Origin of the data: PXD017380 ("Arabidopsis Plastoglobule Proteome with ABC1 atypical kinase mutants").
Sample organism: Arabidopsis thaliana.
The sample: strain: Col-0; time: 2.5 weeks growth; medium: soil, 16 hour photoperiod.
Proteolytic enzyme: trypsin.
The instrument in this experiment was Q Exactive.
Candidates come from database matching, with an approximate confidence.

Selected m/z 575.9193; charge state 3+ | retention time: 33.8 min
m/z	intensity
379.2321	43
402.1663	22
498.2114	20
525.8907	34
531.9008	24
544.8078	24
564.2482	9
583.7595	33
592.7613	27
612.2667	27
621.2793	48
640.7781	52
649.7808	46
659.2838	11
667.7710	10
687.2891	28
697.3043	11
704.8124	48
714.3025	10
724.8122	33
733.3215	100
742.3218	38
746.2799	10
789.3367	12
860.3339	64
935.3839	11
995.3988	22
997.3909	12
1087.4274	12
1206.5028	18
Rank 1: GGQGGAGGPGGLGGPMDFGR and an aluminium ion in place of three protons (+23.958 Da), position not fixed by the fragments, probability 0.40
Neutral mass: 1724.736 Da
Fragment ions:
379.2321	43	none
402.1663	22	none
498.2114	20	none
525.8907	34	none
531.9008	24	none
544.8078	24	none
564.2482	9	none
583.7595	33	y12-H2O²⁺
592.7613	27	y12²⁺
612.2667	27	y13-H2O²⁺
621.2793	48	none
640.7781	52	y14-H2O²⁺
649.7808	46	y14²⁺
659.2838	11	none
667.7710	10	none
687.2891	28	none
697.3043	11	none
704.8124	48	y16-H2O²⁺
714.3025	10	none
724.8122	33	none
733.3215	100	y17-H2O²⁺
742.3218	38	y17²⁺
746.2799	10	none
789.3367	12	none
860.3339	64	y8
935.3839	11	none
995.3988	22	none
997.3909	12	none
1087.4274	12	none
1206.5028	18	none